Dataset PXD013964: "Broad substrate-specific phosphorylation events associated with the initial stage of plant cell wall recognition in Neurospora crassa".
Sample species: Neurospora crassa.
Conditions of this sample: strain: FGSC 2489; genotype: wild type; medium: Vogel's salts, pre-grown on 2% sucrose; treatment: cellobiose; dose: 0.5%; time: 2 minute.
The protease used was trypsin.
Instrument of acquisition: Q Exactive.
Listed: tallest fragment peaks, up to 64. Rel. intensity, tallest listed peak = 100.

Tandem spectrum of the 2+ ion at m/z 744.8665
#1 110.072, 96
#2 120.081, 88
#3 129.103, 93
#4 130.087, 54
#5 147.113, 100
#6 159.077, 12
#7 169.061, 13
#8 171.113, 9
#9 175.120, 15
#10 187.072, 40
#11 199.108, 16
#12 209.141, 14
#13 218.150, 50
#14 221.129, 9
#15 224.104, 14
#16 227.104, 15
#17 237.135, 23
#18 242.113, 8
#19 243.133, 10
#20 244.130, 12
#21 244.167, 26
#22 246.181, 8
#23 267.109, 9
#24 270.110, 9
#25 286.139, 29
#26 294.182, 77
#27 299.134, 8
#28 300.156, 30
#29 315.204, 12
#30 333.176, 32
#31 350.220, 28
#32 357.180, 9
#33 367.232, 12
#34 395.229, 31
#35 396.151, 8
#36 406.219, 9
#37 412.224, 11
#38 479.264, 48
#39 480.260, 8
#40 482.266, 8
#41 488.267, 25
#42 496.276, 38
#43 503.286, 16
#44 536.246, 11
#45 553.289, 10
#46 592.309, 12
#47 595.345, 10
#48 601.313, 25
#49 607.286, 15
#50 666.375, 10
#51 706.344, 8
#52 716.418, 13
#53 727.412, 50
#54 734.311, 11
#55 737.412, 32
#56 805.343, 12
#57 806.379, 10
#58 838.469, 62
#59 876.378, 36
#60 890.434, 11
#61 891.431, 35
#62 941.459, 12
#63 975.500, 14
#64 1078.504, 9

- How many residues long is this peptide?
  14 amino acid residues.

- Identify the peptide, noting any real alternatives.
  EGTPEHTAAVTTFK
Confidence: high, 99%
Other candidates: none in contention

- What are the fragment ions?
  immonium H	110.07
immonium F	120.08
y1-18	129.10
y1-17	130.09
y1	147.11
a2	159.08
b2-18	169.06
internal AV	171.11
b2	187.07
internal TP	199.11
internal PE	227.10
internal TAA	244.13
internal EH	267.11
b3-18	270.11
y2	294.18
y3	395.23
y9-18(2+)	479.26
y9(2+)	488.27
y4	496.28
internal PEHTA	536.25
y11-18(2+)	592.31
y5	595.35
y11(2+)	601.31
internal PEHTAA	607.29
y6	666.38
b7-18	734.31
y7	737.41
b8-18	805.34
y8	838.47
b9-18	876.38

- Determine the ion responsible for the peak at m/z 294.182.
  Assignment for m/z 294.182: y2, i.e. the last 2 residues (FK), charge 1+.

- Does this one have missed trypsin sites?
  No site was missed.

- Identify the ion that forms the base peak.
  The signal at m/z 147.113 is annotated y1: the last residue (K), charge 1+.